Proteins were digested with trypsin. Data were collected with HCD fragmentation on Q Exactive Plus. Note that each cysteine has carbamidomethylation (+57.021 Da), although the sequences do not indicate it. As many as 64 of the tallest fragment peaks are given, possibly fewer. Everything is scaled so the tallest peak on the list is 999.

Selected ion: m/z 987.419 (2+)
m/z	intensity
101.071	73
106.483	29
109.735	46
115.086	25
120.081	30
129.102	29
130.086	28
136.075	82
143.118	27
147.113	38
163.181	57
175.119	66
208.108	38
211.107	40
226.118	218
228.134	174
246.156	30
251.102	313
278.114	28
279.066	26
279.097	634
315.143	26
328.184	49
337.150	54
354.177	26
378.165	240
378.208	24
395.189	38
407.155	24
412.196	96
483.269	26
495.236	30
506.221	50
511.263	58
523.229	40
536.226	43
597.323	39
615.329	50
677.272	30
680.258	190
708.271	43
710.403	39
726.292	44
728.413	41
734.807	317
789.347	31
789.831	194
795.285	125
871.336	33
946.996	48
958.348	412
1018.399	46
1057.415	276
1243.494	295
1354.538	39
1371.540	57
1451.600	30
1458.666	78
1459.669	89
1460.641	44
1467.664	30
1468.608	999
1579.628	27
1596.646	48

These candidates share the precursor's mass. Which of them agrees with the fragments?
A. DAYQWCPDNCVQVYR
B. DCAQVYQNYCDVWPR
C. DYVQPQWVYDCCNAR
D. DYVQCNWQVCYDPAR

Chosen: C (DYVQPQWVYDCCNAR). b and y ions matched: 1 for A, 1 for B, 12 for C and 8 for D.

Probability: 99%
Ion assignments:
Q immonium 101.07
Y immonium 136.08
y1 175.12
internal-QP 226.12
internal-VQ 228.13
y2 246.16
a2 251.10
b2 279.10
internal-QW 315.14
internal-QPQ 354.18
b3 378.17
internal-PQW 412.20
b4 506.22
internal-PQWV 511.26
y10-H2O(2+) 677.27
y5 680.26
y11-NH3(2+) 726.29
y11(2+) 734.81
y12-H2O(2+) 789.83
y6 795.29
y7 958.35
y8 1057.42
y9 1243.49
y10-NH3 1354.54
y11 1468.61
y12-NH3 1579.63